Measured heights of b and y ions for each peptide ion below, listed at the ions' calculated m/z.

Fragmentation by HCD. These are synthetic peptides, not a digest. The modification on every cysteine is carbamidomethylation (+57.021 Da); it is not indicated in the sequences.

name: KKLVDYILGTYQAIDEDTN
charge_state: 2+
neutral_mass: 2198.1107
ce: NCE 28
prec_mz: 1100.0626
peak_mz: [133.061, 234.108, 257.197, 349.135, 370.281, 469.350, 478.178, 584.377, 593.205, 706.289, 711.903, 747.440, 777.326, 803.964, 860.524, 861.477, 905.385, 925.999, 973.608, 983.512, 1030.630, 1034.036, 1068.448, 1131.677, 1226.517, 1294.741, 1339.601, 1422.799, 1493.836]
y: [0.30, 0.55, 0.16, 0.16, 0.15, 0.24, 0.19, 0.40, 0.28, 0.22, 0.24, 1.00, 0.21, 0.45, 0.88, 0.61, 0.18, 0.37, 0.94, 0.82, 0.16, 0.54, 0.08, 0.40, 0.11, 0.20, 0.09, 0.17, 0.14]
assignment: ["y1", "y2", "b2", "y3", "b3", "b4", "y4", "b5", "y5", "y6", "b12^2", "b6", "y7", "b14^2", "b7", "b15^2", "y8", "b16^2", "b8", "b17^2", "b9", "b18^2", "y9", "b10", "y11", "b11", "y12", "b12", "b13"]

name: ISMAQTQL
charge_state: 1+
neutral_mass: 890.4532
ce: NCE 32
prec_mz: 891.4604
peak_mz: [201.123, 260.160, 332.164, 361.208, 403.201, 531.260, 632.307]
y: [0.72, 0.64, 0.64, 0.46, 1.00, 0.28, 0.40]
assignment: ["b2", "y2", "b3", "y3", "b4", "b5", "b6"]

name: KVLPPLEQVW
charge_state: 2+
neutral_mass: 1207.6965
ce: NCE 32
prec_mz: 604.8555
peak_mz: [205.097, 228.171, 268.184, 304.166, 324.726, 341.255, 389.247, 438.307, 453.276, 502.811, 535.360, 648.444, 771.404, 777.487, 868.456, 905.545, 981.540, 1004.614]
y: [0.90, 0.05, 0.08, 0.30, 0.03, 0.87, 0.08, 0.11, 0.08, 0.06, 0.04, 0.27, 0.07, 0.33, 1.00, 0.65, 0.01, 0.43]
assignment: ["y1", "b2", "b5^2", "y2", "b6^2", "b3", "b7^2", "b4", "b8^2", "b9^2", "b5", "b6", "y6", "b7", "y7", "b8", "y8", "b9"]

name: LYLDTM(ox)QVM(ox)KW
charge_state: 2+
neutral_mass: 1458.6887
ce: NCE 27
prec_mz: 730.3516
peak_mz: [205.097, 277.155, 333.192, 390.239, 478.222, 480.228, 505.266, 535.736, 579.296, 592.278, 606.313, 628.307, 673.810, 707.354, 753.349, 854.390, 881.407, 955.438, 980.476, 1070.464, 1127.511, 1183.549, 1255.606, 1346.612]
y: [0.07, 1.00, 0.37, 0.08, 0.05, 0.30, 0.10, 0.02, 0.12, 0.25, 0.03, 0.02, 0.15, 0.14, 0.05, 0.12, 0.07, 0.32, 0.14, 0.67, 0.13, 0.86, 0.04, 0.08]
assignment: ["y1", "b2", "y2", "b3", "y7^2", "y3", "b4", "y8^2", "y4", "y9^2", "b5", "b10^2", "y10^2", "y5", "b6", "y6", "b7", "y7", "b8", "y8", "b9", "y9", "b10", "y10"]

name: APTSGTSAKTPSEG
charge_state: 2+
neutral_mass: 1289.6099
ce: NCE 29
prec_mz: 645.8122
peak_mz: [169.097, 205.082, 270.145, 292.114, 357.177, 389.167, 414.198, 490.214, 500.259, 515.246, 543.775, 561.767, 602.278, 608.296, 610.294, 618.309, 673.315, 689.346, 776.378, 801.410, 877.426, 902.458, 934.448, 1021.480, 1086.543, 1122.527]
y: [0.45, 0.09, 0.31, 0.07, 0.16, 0.85, 0.11, 0.22, 0.05, 0.16, 0.15, 0.05, 0.07, 0.29, 1.00, 0.18, 0.07, 0.18, 0.29, 0.09, 0.18, 0.31, 0.31, 0.38, 0.05, 0.35]
assignment: ["b2", "y2", "b3", "y3", "b4", "y4", "b5", "y5", "b11^2", "b6", "b12^2", "y12^2", "b7", "b13^2", "y13^2", "y6", "b8", "y7", "y8", "b9", "y9", "b10", "y10", "y11", "b12", "y12"]

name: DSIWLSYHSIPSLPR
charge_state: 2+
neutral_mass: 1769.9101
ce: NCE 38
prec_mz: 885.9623
peak_mz: [175.119, 203.066, 272.172, 316.150, 385.256, 453.761, 472.288, 502.230, 535.293, 569.341, 578.809, 615.314, 635.351, 682.425, 702.346, 728.391, 769.457, 906.516, 1002.468, 1069.579, 1089.500, 1156.611, 1269.695, 1455.774]
y: [0.08, 0.10, 0.39, 0.26, 0.05, 0.09, 0.05, 0.29, 0.02, 1.00, 0.03, 0.05, 0.05, 0.22, 0.03, 0.03, 0.65, 0.61, 0.02, 0.30, 0.03, 0.72, 0.34, 0.12]
assignment: ["y1", "b2", "y2", "b3", "y3", "y8^2", "y4", "b4", "y9^2", "y5", "y10^2", "b5", "y11^2", "y6", "b6", "y12^2", "y7", "y8", "b8", "y9", "b9", "y10", "y11", "y12"]

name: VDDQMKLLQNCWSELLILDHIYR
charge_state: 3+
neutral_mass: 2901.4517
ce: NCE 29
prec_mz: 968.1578
peak_mz: [175.119, 215.103, 294.666, 330.130, 338.182, 408.722, 451.266, 458.188, 465.264, 521.806, 536.279, 578.348, 588.325, 589.229, 593.300, 673.316, 686.385, 703.352, 717.324, 766.355, 779.425, 809.871, 816.436, 830.408, 859.440, 874.393, 916.462, 929.520, 930.935, 943.492, 980.491, 987.477, 1037.033, 1042.604, 1071.550, 1093.575, 1155.688, 1157.622, 1185.593, 1223.143, 1226.604, 1284.731, 1345.624, 1371.763, 1557.842]
y: [0.16, 0.10, 0.06, 0.06, 0.16, 0.10, 0.10, 0.16, 0.19, 0.19, 0.03, 0.13, 0.65, 0.16, 0.06, 0.10, 0.06, 0.52, 0.10, 0.10, 0.06, 0.06, 0.97, 0.26, 0.10, 0.19, 0.10, 1.00, 0.13, 0.32, 0.13, 0.06, 0.13, 0.81, 0.19, 0.13, 0.29, 0.16, 0.13, 0.06, 0.06, 0.23, 0.16, 0.42, 0.10]
assignment: ["y1", "b2", "y4^2", "b3", "y2", "y6^2", "y3", "b4", "y7^2", "y8^2", "b9^2", "y9^2", "y4", "b5", "b10^2", "b11^2", "y11^2", "y5", "b6", "b12^2", "y12^2", "b13^2", "y6", "b7", "y13^2", "b14^2", "y14^2", "y7", "b15^2", "b8", "y15^2", "b16^2", "y16^2", "y8", "b9", "y17^2", "y9", "y18^2", "b10", "y19^2", "b20^2", "y10", "b11", "y11", "y12"]

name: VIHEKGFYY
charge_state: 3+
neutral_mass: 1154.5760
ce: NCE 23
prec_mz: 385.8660
peak_mz: [182.081, 213.160, 345.145, 350.219, 406.227, 472.219, 479.261, 487.758, 528.761, 607.356, 664.378, 806.372, 811.446]
y: [1.00, 0.09, 0.05, 0.11, 0.12, 0.12, 0.07, 0.71, 0.37, 0.02, 0.05, 0.03, 0.14]
assignment: ["y1", "b2", "y2", "b3", "b7^2", "y7^2", "b4", "b8^2", "y8^2", "b5", "b6", "y6", "b7"]

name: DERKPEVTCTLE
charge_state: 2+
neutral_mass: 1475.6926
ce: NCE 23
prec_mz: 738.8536
peak_mz: [148.060, 261.145, 362.192, 401.178, 478.246, 522.223, 529.273, 558.261, 608.785, 616.819, 623.271, 665.327, 681.340, 722.339, 755.368, 854.437, 948.434, 955.484, 1076.529, 1115.515, 1216.563]
y: [0.03, 0.07, 0.06, 0.04, 0.03, 0.07, 0.11, 0.10, 0.50, 0.16, 0.09, 1.00, 0.49, 0.02, 0.09, 0.18, 0.07, 0.10, 0.03, 0.05, 0.03]
assignment: ["y1", "y2", "y3", "b3", "b8^2", "y4", "b4", "b9^2", "b10^2", "y10^2", "y5", "b11^2", "y11^2", "y6", "b6", "b7", "y8", "b8", "y9", "b9", "b10"]

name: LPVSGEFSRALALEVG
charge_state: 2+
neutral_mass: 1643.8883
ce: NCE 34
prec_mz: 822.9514
peak_mz: [175.108, 211.144, 304.150, 310.213, 397.245, 417.234, 454.266, 487.259, 522.777, 579.319, 583.309, 614.838, 671.380, 730.377, 735.901, 766.409, 785.435, 828.494, 915.526, 973.510, 1044.547, 1062.594, 1157.631, 1191.637, 1228.668, 1248.658, 1335.690, 1341.753, 1434.759, 1470.795, 1531.812]
y: [0.30, 1.00, 0.05, 0.22, 0.15, 0.02, 0.02, 0.03, 0.32, 0.18, 0.05, 0.55, 0.12, 0.01, 0.21, 0.02, 0.02, 0.04, 0.09, 0.04, 0.13, 0.16, 0.11, 0.08, 0.32, 0.28, 0.81, 0.13, 0.36, 0.20, 0.09]
assignment: ["y2", "b2", "y3", "b3", "b4", "y4", "b5", "b9^2", "b10^2", "b11^2", "b6", "b12^2", "b13^2", "b7", "b14^2", "y15^2", "b15^2", "y8", "y9", "b9", "b10", "y10", "b11", "y11", "b12", "y12", "y13", "b13", "y14", "b14", "y15"]